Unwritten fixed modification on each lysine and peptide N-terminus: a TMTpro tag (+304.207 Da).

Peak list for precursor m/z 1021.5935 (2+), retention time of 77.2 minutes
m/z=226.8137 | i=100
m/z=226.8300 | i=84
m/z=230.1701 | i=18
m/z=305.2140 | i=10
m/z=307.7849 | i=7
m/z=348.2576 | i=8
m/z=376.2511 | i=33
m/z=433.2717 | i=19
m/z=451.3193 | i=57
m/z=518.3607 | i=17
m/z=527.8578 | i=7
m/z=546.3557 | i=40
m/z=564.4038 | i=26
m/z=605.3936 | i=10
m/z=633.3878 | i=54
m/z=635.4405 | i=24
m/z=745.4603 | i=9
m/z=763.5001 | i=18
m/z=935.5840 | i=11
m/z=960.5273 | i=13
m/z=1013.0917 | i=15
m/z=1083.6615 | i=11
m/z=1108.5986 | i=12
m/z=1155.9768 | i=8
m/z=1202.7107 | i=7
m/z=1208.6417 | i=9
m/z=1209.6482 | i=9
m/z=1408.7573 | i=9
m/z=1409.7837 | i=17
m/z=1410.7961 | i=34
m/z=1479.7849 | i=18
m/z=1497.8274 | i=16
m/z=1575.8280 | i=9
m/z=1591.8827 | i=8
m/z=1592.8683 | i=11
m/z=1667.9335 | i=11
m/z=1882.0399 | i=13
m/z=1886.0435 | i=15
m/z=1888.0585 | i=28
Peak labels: [(451.32, "y1 +K"), (564.40, "y2 +L"), (635.44, "y3 +A"), (763.50, "y4 +Q"), (935.58, "y6 +TA"), (1409.78, "y10"), (376.25, "b1 +A"), (433.27, "b2 +G"), (546.36, "b3 +L"), (633.39, "b4 +S"), (960.53, "b7 +PTE"), (1208.64, "b9 +FT"), (348.26, "a1"), (518.36, "a3"), (605.39, "a4"), (305.21, "tag ion"), (1209.65, "b9 iso1")]
First choice: AGLSPTEFTAQALK (prob. 99%)
Modified residues: only the fixed ones
Calculated mass: 2041.1705 Da
Share of listed intensity explained: 46%
Bonds covered: 11 of 13
Measured neutral mass: 2041.172 Da
Stretches of unproven order: P5-E7

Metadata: Proteins were proteolysed with trypsin. Spectrometer: Orbitrap Fusion Lumos.